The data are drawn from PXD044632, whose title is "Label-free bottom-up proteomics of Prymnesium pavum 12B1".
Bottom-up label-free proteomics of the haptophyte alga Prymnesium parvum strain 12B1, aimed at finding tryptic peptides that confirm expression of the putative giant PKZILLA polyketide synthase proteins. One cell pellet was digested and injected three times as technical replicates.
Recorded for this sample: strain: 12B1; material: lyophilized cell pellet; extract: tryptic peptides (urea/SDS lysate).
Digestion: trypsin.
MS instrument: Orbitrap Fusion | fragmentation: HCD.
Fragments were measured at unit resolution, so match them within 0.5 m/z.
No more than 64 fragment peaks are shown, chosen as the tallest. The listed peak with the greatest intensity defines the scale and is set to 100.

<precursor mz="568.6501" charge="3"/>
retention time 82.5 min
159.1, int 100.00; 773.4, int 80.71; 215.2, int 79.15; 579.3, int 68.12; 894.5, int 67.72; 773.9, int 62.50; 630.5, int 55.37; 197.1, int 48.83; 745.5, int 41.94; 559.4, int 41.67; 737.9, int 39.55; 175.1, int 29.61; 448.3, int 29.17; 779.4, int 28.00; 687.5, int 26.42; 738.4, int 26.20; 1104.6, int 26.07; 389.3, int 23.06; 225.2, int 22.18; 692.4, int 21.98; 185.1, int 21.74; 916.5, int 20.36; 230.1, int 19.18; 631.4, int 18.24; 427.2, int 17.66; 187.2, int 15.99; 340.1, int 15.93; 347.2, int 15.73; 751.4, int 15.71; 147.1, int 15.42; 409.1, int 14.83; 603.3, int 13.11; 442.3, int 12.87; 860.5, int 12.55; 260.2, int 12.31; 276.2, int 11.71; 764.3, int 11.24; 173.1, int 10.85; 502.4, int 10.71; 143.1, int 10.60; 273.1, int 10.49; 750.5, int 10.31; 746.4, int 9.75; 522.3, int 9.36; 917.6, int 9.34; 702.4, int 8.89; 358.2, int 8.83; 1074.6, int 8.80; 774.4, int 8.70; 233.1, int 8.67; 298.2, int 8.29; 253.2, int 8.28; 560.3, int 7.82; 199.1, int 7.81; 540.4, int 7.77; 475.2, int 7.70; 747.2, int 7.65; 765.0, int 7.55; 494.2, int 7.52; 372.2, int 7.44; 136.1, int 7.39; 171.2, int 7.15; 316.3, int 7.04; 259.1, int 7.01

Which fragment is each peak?
imm(Y) = 136.1 | b(2) = 159.1 | y(1) = 175.1 | b(3) = 230.1 | y(2)-NH3 = 259.1 | y(2) = 276.2 | y(3)-NH3 = 372.2 | y(3) = 389.3 | y(4) = 502.4 | y(5) = 559.4 | y(5) M+1 = 560.3 | y(6) = 630.5 | y(6) M+1 = 631.4 | y(12)++ = 687.5 | y(13)++ = 737.9 | y(7) = 745.5 | y(7) M+1 = 746.4 | y(14)++ = 773.4 | b(8) = 860.5 | b(10) = 1074.6 | y(10) = 1104.6

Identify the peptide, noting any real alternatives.
SAATLRPYVDAGLLTR
Confidence: very high
Alternative assignments: none in contention

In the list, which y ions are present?
y1, y2, y3, y4, y5, y6, y7, y10, y12, y13 and y14.

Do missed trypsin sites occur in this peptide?
It has none.

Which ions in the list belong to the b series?
b2, b3, b8 and b10.